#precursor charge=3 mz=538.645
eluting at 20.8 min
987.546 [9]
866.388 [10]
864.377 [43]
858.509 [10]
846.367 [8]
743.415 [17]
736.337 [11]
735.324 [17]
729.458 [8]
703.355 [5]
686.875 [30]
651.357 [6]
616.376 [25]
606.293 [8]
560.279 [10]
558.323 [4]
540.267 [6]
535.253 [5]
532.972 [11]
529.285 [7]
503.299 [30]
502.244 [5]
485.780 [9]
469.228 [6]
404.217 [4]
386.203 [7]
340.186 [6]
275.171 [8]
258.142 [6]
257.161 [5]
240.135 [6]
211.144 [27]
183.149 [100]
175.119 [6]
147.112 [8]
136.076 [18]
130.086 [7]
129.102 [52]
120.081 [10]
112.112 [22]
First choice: KLAGEKEELLSQIR, high
Theoretical neutral mass: 1612.9148 Da
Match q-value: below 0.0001
From protein: Leucine-rich repeat flightless-interacting protein 2 (LRRFIP2, Q9Y608)
Location: 572-585
Taxon: Homo sapiens
Neutral mass: 1612.913 Da
Peaks accounted for: 175.119: y1 | 503.299: y4 | 616.376: y5 | 729.458: y6 | 858.509: y7 | 987.546: y8 | 558.323: y9++ | 651.357: y11++ | 686.875: y12++ | 743.415: y13++ | 532.972: precursor-NH3+++ | 386.203: internal AGEK

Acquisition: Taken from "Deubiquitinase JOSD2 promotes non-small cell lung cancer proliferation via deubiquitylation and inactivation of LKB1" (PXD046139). This one is from Homo sapiens. The study asks how the deubiquitinase JOSD2 promotes non-small cell lung cancer growth, and it identifies LKB1 as a substrate whose kinase activity JOSD2 suppresses. The protease used was trypsin. Mass spectrometer: Q Exactive Plus. Fragmentation method: HCD.